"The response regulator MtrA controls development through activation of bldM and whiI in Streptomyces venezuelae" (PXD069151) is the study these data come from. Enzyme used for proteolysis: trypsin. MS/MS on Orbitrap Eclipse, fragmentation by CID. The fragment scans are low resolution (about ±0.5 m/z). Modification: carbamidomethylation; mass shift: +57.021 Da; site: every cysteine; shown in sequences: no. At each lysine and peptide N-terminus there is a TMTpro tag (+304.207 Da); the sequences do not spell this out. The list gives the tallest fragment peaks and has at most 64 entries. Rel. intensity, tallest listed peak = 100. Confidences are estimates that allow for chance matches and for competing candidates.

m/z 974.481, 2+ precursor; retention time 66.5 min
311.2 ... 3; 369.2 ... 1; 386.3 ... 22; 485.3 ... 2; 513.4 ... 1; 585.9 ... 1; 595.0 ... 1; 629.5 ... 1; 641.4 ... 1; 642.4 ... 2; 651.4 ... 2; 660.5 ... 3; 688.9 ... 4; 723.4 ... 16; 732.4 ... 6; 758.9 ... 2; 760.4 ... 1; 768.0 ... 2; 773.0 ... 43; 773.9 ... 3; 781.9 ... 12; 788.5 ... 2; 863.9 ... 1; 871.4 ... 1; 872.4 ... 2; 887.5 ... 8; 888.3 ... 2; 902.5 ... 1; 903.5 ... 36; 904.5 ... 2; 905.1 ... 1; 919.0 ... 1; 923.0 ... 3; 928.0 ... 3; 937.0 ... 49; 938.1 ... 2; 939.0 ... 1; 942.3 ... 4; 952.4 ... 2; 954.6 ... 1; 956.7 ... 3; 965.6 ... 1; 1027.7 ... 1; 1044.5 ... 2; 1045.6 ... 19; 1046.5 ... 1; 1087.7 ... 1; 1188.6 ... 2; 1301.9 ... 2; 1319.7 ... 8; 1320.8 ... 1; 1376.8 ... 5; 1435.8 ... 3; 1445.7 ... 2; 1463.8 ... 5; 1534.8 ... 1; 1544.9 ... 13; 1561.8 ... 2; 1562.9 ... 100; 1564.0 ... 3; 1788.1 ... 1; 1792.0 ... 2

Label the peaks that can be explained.
y4 (386.3); y5 +V (485.3); y11 (1045.6); b6 (903.5); b8 +PS (1087.7); b9 +T (1188.6); b10 +M (1319.7); b10++ (660.5); b11 +G (1376.8); b11++ (688.9); b12 +S (1463.8); b12++ (732.4); b13 +V (1562.9); b13++ (781.9); b15++ +PN (887.5); b16++ +V (937.0); b12-H2O (1445.7); b12-H2O++ (723.4); b13-H2O (1544.9); b13-H2O++ (773.0); b16-H2O++ (928.0); b6 isotope (904.5); y11 isotope (1046.5); b10 isotope (1320.8); b13 isotope (1564.0)

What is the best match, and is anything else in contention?
AHGAFDPSTMGSVPNVG
Certainty: confident, 99%
Next best: none close